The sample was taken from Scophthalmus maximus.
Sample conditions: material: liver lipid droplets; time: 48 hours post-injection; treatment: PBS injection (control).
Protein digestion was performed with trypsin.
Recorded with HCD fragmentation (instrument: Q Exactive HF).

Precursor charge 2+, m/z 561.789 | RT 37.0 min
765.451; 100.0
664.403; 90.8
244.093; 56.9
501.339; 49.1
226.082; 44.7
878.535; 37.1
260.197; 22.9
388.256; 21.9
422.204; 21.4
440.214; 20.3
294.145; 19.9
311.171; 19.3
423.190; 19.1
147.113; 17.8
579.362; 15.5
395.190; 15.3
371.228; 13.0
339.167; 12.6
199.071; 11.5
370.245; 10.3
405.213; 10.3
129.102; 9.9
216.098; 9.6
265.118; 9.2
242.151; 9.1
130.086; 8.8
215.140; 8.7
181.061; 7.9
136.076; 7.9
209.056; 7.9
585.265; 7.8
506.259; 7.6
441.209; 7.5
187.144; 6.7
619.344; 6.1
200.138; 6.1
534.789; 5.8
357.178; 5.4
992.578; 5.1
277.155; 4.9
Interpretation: QDLSGMVMLK picked at isotope +1 0.85
Chemical formula: C47H84N12O15S2
Calculated monoisotopic mass: 1120.5621 Da
Intensity explained: 24%
Order not shown by the fragments: Q1-D2, S4-M8
Identified fragments: 147.113 (y1), 260.197 (y2), 244.093 (b2), 357.178 (b3), 129.102 (y1-H2O), 130.086 (y1-NH3), 226.082 (b2-H2O), 339.167 (b3-H2O), 216.098 (a2)
Likely interfering peptide: ENLTYLQLK, charge 2, m/z 561.31; its peaks: 388.256 (y3), 501.339 (y4), 664.403 (y5), 765.451 (y6), 878.535 (y7), 992.578 (y8)